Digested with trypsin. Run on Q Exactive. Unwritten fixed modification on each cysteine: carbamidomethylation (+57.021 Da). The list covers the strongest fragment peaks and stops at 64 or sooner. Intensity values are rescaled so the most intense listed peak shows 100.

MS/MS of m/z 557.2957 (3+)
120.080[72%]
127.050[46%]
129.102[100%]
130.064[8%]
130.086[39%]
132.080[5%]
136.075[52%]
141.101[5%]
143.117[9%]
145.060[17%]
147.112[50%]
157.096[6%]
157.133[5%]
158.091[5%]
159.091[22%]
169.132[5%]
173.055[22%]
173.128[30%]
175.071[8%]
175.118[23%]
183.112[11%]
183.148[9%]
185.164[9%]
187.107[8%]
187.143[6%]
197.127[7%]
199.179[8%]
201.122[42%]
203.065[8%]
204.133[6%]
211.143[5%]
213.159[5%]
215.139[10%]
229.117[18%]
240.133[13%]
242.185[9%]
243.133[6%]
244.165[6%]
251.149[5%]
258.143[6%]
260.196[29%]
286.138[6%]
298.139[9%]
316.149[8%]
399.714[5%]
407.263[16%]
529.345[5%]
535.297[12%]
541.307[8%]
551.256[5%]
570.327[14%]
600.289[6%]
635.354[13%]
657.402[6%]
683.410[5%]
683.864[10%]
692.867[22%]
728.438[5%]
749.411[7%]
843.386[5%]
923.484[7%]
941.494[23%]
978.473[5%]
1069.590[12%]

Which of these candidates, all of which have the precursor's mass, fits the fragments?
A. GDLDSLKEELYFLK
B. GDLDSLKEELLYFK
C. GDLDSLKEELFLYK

Result: A, GDLDSLKEELYFLK. b and y ions matched: 14 for A, 11 for B and 11 for C.

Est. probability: 99%
Peaks accounted for: 120.08 immonium F; 129.10 y1-H2O; 130.09 y1-NH3; 136.08 immonium Y; 145.06 a2; 147.11 y1; 173.06 b2; 173.13 int SL-CO; 175.07 int DS-CO; 183.11 int SL-H2O; 201.12 int SL; 203.07 int DS; 204.13 y3(2+); 215.14 int EL-CO; 229.12 int DL; 242.19 y2-H2O; 243.13 int EL; 258.14 a3; 260.20 y2; 286.14 b3; 298.14 int LDS-H2O; 316.15 int LDS; 407.26 y3; 535.30 y8(2+); 570.33 y4; 635.35 y10(2+); 683.41 y5; 683.86 y11-H2O(2+); 692.87 y11(2+); 749.41 y12(2+); 923.48 y7-H2O; 941.49 y7; 1069.59 y8